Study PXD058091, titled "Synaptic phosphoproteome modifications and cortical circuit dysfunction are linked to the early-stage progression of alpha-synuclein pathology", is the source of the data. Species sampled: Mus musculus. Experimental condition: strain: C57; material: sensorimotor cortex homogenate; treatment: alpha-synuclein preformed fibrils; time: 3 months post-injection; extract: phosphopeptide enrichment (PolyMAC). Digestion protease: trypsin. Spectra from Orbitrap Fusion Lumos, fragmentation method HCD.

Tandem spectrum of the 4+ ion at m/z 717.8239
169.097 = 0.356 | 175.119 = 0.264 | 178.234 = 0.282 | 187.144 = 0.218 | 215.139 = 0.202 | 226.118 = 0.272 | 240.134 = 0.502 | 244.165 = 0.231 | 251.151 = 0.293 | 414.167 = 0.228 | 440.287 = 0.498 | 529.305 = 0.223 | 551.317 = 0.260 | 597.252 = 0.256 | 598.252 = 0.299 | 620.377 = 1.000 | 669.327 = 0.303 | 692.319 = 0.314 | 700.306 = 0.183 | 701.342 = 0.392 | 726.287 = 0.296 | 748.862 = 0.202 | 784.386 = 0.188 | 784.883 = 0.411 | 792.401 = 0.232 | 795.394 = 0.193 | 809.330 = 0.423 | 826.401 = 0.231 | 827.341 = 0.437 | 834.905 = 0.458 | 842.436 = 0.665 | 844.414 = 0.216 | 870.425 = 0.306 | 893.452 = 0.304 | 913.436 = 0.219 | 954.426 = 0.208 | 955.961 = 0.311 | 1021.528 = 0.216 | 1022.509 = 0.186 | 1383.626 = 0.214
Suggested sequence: HLDAC[+57.0215]ETMGNATAIC[+57.0215]SDKTGTLTMNR (99%)
Mods: carbamidomethylation on C5 and carbamidomethylation on C15
Formula: C113H190N36O43S4
Explained intensity: 45%
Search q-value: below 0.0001
Ion assignments: y1 (175.119); internal TL-CO (187.144); internal TL (215.139); b2 (251.151); b7^2 (414.167); b5 (597.252); y12^2 (692.319); b6 (726.287); y13^2 (748.862); y14^2 (784.386); y7 (792.401); b7-H2O (809.330); y15-NH3^2 (826.401); b7 (827.341); y15^2 (834.905); y16^2 (870.425); y8 (893.452); y18^2 (955.961); y9 (1021.528); y12 (1383.626)